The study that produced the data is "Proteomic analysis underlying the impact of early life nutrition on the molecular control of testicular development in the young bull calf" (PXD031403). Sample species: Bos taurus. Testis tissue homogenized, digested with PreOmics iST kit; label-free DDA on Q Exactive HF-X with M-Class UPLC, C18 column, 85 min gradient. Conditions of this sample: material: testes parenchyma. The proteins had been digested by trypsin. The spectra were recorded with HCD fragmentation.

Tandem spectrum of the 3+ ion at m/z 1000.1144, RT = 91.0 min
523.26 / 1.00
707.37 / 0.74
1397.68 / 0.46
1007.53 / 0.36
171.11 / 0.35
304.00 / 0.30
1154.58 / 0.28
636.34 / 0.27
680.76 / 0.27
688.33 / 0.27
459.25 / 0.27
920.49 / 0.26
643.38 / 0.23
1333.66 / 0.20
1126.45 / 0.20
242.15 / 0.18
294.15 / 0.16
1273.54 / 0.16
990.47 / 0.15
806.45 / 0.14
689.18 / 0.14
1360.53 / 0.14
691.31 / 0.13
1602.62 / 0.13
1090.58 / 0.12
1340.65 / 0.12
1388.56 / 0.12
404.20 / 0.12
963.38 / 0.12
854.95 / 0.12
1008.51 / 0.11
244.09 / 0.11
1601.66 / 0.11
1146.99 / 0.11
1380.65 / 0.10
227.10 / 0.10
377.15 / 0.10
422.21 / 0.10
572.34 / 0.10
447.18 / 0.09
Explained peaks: y4 (523.26), y6 (707.37), y13 (1397.68), y9 (1007.53), b2 (171.11), y10 (1154.58), y5 (636.34), b7 (688.33), y4-64 (459.25), y8 (920.49), y6-64 (643.38), b10 (1126.45), b3 (242.15), y2 (294.15), y7 (806.45), y12 (1340.65), b12 (1388.56), y3-18 (404.20), b9 (963.38), GGE internal (244.09), b14 (1601.66), y20-18^2 (1146.99), y13-17 (1380.65), PE internal (227.10), FDN internal (377.15), y3 (422.21), y5-64 (572.34), PEGY internal (447.18)
Suggested sequence: VAAPEGYDC(+57.02)YFDNVGGEFSNVAITQM(+15.99)K, 0.99
Modifications: carbamidomethylation on C9 and oxidation on M26
Molecular formula: C131H192N32O45S2
Precursor error: +1.8 ppm
Backbone bonds with an ion: 17 of 26
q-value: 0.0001
Protein match: Prostaglandin reductase 1 (PTGR1, F1N2W0)
Species: Bos taurus
Observed mass: 2997.321 Da